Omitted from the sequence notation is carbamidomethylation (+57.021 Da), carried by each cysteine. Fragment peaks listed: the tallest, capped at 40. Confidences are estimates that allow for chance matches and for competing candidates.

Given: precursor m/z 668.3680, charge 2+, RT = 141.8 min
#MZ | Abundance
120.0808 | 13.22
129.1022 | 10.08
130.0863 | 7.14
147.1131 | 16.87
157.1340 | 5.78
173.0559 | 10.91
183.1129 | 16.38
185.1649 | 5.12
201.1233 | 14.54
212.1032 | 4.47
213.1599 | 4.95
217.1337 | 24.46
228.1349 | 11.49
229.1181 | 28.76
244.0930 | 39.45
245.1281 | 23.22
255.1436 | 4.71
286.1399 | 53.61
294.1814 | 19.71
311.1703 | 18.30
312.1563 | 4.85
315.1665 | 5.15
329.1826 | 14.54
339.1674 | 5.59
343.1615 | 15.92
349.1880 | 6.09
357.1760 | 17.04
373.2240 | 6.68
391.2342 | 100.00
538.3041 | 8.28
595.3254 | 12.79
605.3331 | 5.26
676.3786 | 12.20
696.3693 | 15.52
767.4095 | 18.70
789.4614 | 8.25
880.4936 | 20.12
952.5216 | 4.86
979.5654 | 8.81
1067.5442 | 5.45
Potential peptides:
#1 LDGAVLATGFPFK - 99%
Error: -1.5 ppm
Cleavages seen: 11 of 12
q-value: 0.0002
Observed mass: 1334.721 Da
Termini: one end was not made by the enzyme
What each peak is:
y3+: 391.2342
b3+: 286.1399
internal DGA: 244.0930
b2+: 229.1181
internal FP-CO: 217.1337
internal FP: 245.1281
y8+: 880.4936
y2+: 294.1814
y7+: 767.4095
b4+: 357.1760
y1+: 147.1131
internal DGAV: 343.1615
y6+: 696.3693
a2+: 201.1233
a4+: 329.1826
immonium F: 120.0808
y5+: 595.3254
internal GAV: 228.1349
internal DG: 173.0559
y1-H2O+: 129.1022
y9+: 979.5654
y4+: 538.3041
y1-NH3+: 130.0863
y3-H2O+: 373.2240
b4-H2O+: 339.1674
internal VL-CO: 185.1649
internal VL: 213.1599

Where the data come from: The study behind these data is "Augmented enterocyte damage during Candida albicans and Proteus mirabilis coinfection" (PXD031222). The study's record names Candida albicans and Proteus mirabilis HI4320. The proteins underwent trypsin digestion. These spectra were measured on Q Exactive HF.